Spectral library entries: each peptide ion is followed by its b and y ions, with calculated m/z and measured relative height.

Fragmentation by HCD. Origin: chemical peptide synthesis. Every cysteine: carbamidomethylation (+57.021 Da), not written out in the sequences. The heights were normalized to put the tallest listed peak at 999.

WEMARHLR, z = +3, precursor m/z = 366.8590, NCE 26
175.12	95	y1
213.13	7	y3^2
288.20	27	y2
291.19	9	y4^2
316.13	8	b2
326.70	48	y5^2
392.22	320	y6^2
425.26	56	y3
456.75	999	y7^2
462.73	3	b7^2
652.40	2	y5

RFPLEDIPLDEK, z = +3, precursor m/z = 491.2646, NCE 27
147.11	21	y1
201.12	87	b3^2
257.66	8	b4^2
276.16	96	y2
301.16	321	y5^2
304.18	107	b2
322.18	32	b5^2
357.71	14	y6^2
379.70	41	b6^2
391.18	76	y3
401.23	15	b3
436.24	3	b7^2
504.27	79	y4
514.31	235	b4
601.32	989	y5
643.36	107	b5
714.40	37	y6
758.38	999	b6
829.43	89	y7
871.47	124	b7
958.47	21	y8

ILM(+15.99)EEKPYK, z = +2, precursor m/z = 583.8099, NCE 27
147.11	96	y1
227.18	328	b2
310.18	32	y2
374.21	117	b3
407.23	245	y3
470.73	704	y7^2
503.25	35	b4
527.27	999	y8^2
535.32	125	y4
632.30	67	b5
664.37	117	y5
760.39	13	b6
793.41	359	y6
940.44	767	y7
1020.51	70	b8
1053.53	122	y8

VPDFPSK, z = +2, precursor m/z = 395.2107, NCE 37
147.11	219	y1
197.13	23	b2
234.14	288	y2
312.16	14	b3
331.20	999	y3
345.68	138	y6^2
459.22	5	b4
478.27	326	y4
593.29	195	y5
690.35	80	y6

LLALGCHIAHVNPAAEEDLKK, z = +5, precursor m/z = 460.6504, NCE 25
147.11	74	y1
194.65	99	y3^2
227.18	373	b2
252.16	36	y4^2
275.21	58	y2
298.21	66	b3
316.68	56	y5^2
334.18	45	y9^3
372.20	64	y10^3
381.21	49	y6^2
388.29	72	y3
405.22	41	y11^3
416.72	92	y7^2
433.90	25	b12^3
450.91	22	y12^3
452.24	36	y8^2
466.26	29	b13^3
474.58	22	y13^3
489.93	9	b14^3
500.77	328	y9^2
503.32	111	y4
512.28	24	y14^3
543.80	36	b10^2
557.79	83	y10^2
557.97	77	y15^3
607.32	80	y11^2
611.31	62	y16^3
630.32	999	y17^3
632.36	155	y5
650.35	55	b12^2
668.01	437	y18^3
675.85	30	y12^2
691.69	200	y19^3
711.37	41	y13^2
734.40	26	b14^2
761.40	120	y6
767.91	29	y14^2
769.92	17	b15^2
832.44	265	y7
834.44	28	b16^2
836.44	34	y15^2
903.48	25	y8
1000.53	82	y9
1114.57	12	y10

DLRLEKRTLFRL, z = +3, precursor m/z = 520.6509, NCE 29
132.10	74	y1
229.12	38	b2
385.22	15	b3
403.26	16	y6^2
435.27	13	y3
456.27	45	b7^2
467.30	999	y7^2
531.82	20	y8^2
548.36	17	y4
588.37	59	y9^2
627.35	384	b5
636.87	29	b10^2
649.40	53	y5

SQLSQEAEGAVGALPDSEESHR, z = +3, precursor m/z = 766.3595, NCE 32
175.12	77	y1
216.10	230	b2
312.18	32	y2
329.15	52	y5^2
329.18	35	b3
372.67	13	y6^2
399.21	68	y3
416.21	24	b4
430.18	14	y7^2
478.71	396	y8^2
528.25	65	y4
535.25	68	y9^2
544.27	15	b5
570.77	7	y10^2
599.28	31	y11^2
648.81	22	y12^2
657.30	31	y5
684.33	8	y13^2
712.84	21	y14^2
744.33	222	y6
777.36	10	y15^2
812.88	24	y16^2
859.35	90	y7
873.39	27	b8
877.40	26	y17^2
930.42	25	b9
941.43	18	y18^2
956.41	999	y8
984.95	36	y19^2
1001.45	55	b10
1069.49	114	y9
1100.52	19	b11
1140.53	64	y10
1157.54	15	b12
1197.55	224	y11
1228.58	24	b13
1296.62	64	y12
1367.66	12	y13
1424.68	37	y14
1553.72	16	y15
1553.74	16	b16
1624.76	8	y16

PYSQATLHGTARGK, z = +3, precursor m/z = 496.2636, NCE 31
147.11	55	y1
204.13	20	y2
261.12	162	b2
348.16	43	b3
363.70	161	y7^2
420.25	25	y8^2
449.72	38	b8^2
470.77	31	y9^2
476.21	43	b4
478.24	28	b9^2
506.29	102	y10^2
532.32	25	y5
547.25	39	b5
570.32	52	y11^2
589.34	294	y6
613.83	999	y12^2
648.30	38	b6
695.37	736	y13^2
726.40	185	y7
761.38	26	b7
839.48	62	y8
940.53	40	y9
1011.57	55	y10

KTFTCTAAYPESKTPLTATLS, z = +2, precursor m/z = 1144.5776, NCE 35
219.13	68	y2
230.15	107	b2
320.18	32	y3
377.22	87	b3
478.27	88	b4
492.27	46	y5
638.30	116	b5
702.40	359	y7
739.34	163	b6
793.88	86	b14^2
810.38	284	b7
842.41	43	b15^2
881.42	569	b8
949.47	73	b17^2
1018.58	84	y10
1044.48	999	b9
1244.67	229	y12
1270.58	118	b11
1357.61	56	b12
1407.74	41	y13

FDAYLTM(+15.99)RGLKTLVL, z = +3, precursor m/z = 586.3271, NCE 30
132.10	179	y1
231.17	143	y2
263.10	999	b2
334.14	336	b3
344.25	9	y3
445.30	9	y4
497.20	28	b4
523.82	24	y9^2
573.40	36	y5
574.35	165	y10^2
630.89	287	y11^2
707.36	40	b12^2
712.42	216	y12^2
747.94	514	y13^2
763.91	22	b13^2
805.45	279	y14^2
813.44	12	b14^2
1147.69	19	y10
1184.58	23	b10

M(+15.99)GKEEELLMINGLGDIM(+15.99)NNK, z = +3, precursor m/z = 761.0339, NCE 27
147.11	80	y1
261.16	35	y2
375.20	96	y3
417.19	79	b7^2
460.73	91	y8^2
473.73	474	b8^2
522.23	186	y4
539.25	327	b9^2
546.26	61	y10^2
595.79	99	b10^2
602.80	85	y11^2
635.32	158	y5
668.32	55	y12^2
681.33	380	b12^2
720.29	119	b6
750.35	218	y6
807.37	999	y7
833.37	469	b7
920.45	154	y8
946.46	632	b8
977.47	395	y9
1077.50	521	b9
1091.52	516	y10
1190.58	107	b10
1204.60	116	y11
1361.64	50	b12